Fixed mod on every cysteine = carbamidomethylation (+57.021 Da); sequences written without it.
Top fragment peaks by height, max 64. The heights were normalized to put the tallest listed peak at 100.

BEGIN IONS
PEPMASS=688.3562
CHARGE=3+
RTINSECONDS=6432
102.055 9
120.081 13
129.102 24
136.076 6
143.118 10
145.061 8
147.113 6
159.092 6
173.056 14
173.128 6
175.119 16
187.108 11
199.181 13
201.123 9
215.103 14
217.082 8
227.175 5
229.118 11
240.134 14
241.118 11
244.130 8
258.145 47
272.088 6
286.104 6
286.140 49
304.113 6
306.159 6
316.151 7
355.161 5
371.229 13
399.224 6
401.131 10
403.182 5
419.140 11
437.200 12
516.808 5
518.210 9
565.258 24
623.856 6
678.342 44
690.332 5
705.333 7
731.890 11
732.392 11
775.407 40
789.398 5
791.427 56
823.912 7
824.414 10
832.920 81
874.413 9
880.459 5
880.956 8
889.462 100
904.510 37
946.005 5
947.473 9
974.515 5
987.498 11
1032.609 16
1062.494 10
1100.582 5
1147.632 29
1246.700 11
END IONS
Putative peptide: N[Deamidated]GILDSSEVDKIILQMMR - very strong, 99%
Modifications: deamidation on N1; Formula: C87H151N23O30S2; Calculated mass: 2062.0439 Da; Precursor error: +1.4 ppm; Explained intensity: 81%; Bond coverage: 16 of 17; Protein's organism: Homo sapiens; Precursor neutral mass: 2062.047 Da
Marked peaks: Imm-E (102.06) | a2 (145.06) | b2 (173.06) | y1 (175.12) | int VD-CO (187.11) | int IL-CO (199.18) | int LD-CO (201.12) | int VD (215.10) | int SE (217.08) | int IL (227.18) | int LD (229.12) | int DK (244.13) | a3 (258.15) | int SSE-H2O (286.10) | b3 (286.14) | int SSE (304.11) | y2 (306.16) | int LDS (316.15) | a4 (371.23) | b4 (399.22) | int LDSS (403.18) | int DSSE (419.14) | y3 (437.20) | y8(2+) (516.81) | y4 (565.26) | y10(2+) (623.86) | y5 (678.34) | y12(2+) (731.89) | y12(2+)+i (732.39) | y13(2+) (775.41) | y6 (791.43) | y14-H2O(2+) (823.91) | y14-NH3(2+) (824.41) | y14(2+) (832.92) | y15-H2O(2+) (880.46) | y15-NH3(2+) (880.96) | y15(2+) (889.46) | y7 (904.51) | y16(2+) (946.01) | y17(2+) (974.52) | y8 (1032.61) | y9 (1147.63) | y10 (1246.70)

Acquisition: Organism of origin: Homo sapiens. The sample: material: bladder tissue; method: LC-MS/MS, Q Exactive HF. The proteins were cleaved with trypsin. Precursor fragmentation: HCD.